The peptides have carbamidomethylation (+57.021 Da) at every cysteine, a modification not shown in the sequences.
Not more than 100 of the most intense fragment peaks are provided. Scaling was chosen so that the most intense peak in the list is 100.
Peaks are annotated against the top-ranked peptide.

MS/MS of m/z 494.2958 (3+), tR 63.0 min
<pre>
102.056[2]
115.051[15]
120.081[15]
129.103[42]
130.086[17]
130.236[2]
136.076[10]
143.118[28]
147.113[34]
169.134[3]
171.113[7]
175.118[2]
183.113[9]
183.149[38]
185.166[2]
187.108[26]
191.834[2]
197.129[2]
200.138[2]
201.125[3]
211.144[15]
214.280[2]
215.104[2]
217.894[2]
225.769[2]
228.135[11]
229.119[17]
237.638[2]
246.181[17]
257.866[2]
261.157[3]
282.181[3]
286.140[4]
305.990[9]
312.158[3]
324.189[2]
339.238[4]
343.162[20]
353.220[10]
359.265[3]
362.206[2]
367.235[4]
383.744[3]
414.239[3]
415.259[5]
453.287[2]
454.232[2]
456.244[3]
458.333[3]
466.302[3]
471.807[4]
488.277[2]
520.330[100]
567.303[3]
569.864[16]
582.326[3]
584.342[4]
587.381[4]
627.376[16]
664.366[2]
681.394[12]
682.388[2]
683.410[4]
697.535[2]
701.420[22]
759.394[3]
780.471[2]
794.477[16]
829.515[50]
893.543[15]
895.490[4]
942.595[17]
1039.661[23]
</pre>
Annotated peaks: 147.113: y1+ | 246.181: y2+ | 359.265: y3+ | 458.333: y4+ | 587.381: y5+ | 701.420: y6+ | 829.515: y7+ | 415.259: y7++ | 942.595: y8+ | 471.807: y8++ | 1039.661: y9+ | 520.330: y9++ | 569.864: y10++ | 627.376: y11++ | 115.051: b2+ | 228.135: b3+ | 343.162: b4+ | 780.471: b8+ | 129.103: y1-H2O+ | 130.086: y1-NH3+ | 683.410: y6-H2O+ | 200.138: a3+ | 143.118: GL-CO internal | 169.134: VP-CO internal | 171.113: GL internal | 183.149: PI-CO internal | 187.108: DV-CO internal | 197.129: VP internal | 201.125: LD-CO internal | 211.144: PI internal | 215.104: DV internal | 229.119: LD internal | 286.140: GLD internal | 312.158: DVP internal | 339.238: PIK internal | 456.244: NEVL internal | 582.326: PIKNE internal | 681.394: PIKNEV internal | 102.056: immonium E
Proposed peptides:
1. GGLDVPIKNEVLVK (99%)
Chemical formula: C67H117N17O20
Monoisotopic mass: 1479.8661 Da
Error: -0.3 ppm
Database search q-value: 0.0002
Protein: Tetratricopeptide repeat protein (CD630_07140, Q189R1)
Residues: 37-50
Species: Clostridioides difficile
Measured neutral mass: 1479.866 Da

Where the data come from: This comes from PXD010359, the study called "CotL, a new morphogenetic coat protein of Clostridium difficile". The specimen is from Clostridioides difficile 630. Sample conditions: strain: 630; material: spores; extract: total spore proteins, urea 8 M. The sample was digested using trypsin. Instrument = Q Exactive HF; fragmentation = HCD.